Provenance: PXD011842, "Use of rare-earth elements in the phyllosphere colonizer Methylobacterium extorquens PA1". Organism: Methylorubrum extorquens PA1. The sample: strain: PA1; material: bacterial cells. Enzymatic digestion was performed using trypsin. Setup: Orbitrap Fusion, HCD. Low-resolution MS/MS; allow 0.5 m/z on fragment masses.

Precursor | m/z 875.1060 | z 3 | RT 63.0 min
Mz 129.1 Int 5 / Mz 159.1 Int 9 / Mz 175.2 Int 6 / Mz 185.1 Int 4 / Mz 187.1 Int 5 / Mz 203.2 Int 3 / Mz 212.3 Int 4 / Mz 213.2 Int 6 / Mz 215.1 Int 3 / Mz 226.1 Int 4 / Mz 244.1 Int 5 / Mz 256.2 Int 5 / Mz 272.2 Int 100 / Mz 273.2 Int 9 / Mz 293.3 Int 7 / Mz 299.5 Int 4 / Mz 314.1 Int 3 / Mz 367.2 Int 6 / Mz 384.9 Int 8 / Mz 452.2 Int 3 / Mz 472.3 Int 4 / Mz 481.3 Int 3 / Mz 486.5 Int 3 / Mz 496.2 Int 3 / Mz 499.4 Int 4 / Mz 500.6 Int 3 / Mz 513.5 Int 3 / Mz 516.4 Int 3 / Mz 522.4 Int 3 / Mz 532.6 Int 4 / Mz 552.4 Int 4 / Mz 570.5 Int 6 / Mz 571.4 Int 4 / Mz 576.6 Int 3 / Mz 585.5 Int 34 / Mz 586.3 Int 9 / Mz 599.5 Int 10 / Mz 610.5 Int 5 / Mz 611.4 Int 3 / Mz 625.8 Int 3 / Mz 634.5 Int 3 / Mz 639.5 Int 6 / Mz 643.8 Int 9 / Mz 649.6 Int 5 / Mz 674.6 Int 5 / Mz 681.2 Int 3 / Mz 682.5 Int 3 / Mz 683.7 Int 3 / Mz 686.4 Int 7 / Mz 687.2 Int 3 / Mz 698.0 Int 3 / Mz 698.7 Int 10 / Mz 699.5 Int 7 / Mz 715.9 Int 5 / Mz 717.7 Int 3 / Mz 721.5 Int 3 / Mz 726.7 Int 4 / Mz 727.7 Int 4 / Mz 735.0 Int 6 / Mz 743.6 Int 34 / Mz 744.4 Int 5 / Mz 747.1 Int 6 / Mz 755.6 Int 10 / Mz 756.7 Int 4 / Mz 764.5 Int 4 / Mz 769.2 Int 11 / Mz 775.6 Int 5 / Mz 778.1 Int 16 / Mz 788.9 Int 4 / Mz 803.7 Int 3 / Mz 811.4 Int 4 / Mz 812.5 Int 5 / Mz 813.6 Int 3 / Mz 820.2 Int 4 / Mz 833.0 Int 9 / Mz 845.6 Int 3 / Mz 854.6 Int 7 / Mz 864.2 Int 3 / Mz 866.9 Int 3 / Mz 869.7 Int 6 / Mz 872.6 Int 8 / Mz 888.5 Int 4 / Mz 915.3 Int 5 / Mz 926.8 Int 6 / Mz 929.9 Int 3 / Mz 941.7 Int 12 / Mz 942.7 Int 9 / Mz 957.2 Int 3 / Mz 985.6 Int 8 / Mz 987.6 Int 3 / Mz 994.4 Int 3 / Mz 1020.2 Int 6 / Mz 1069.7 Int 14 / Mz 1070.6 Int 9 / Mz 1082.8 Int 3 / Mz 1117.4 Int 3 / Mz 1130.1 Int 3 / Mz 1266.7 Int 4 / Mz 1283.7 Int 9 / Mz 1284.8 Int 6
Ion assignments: 175.2 (y1) | 272.2 (y2) | 585.5 (y5) | 743.6 (y7) | 872.6 (y8) | 985.6 (y9) | 778.1 (y16 2+) | 599.5 (b5) | 698.7 (b6) | 755.6 (b7) | 941.7 (b8) | 1069.7 (b9) | 820.2 (b16 2+) | 1020.2 (b20 2+) | 854.6 (y8-H2O) | 769.2 (y16-H2O 2+) | 833.0 (y17-H2O 2+) | 159.1 (imm. W) | 586.3 (y5 isotope) | 744.4 (y7 isotope) | 756.7 (b7 isotope) | 942.7 (b8 isotope) | 1070.6 (b9 isotope)
First choice: KIEEVVGWQPGTEGGALEGTPTDPR
ID confidence: very high
Other possibilities: none
Monoisotopic mass: 2622.2926 Da
Intensity explained: 51%
Bond coverage: 11 of 24
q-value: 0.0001
Organism: Methylorubrum extorquens
Precursor neutral mass: 2622.296 Da
Order not fixed by the main ion series: K1-V5, P10-A16, G19-T20, P21-D23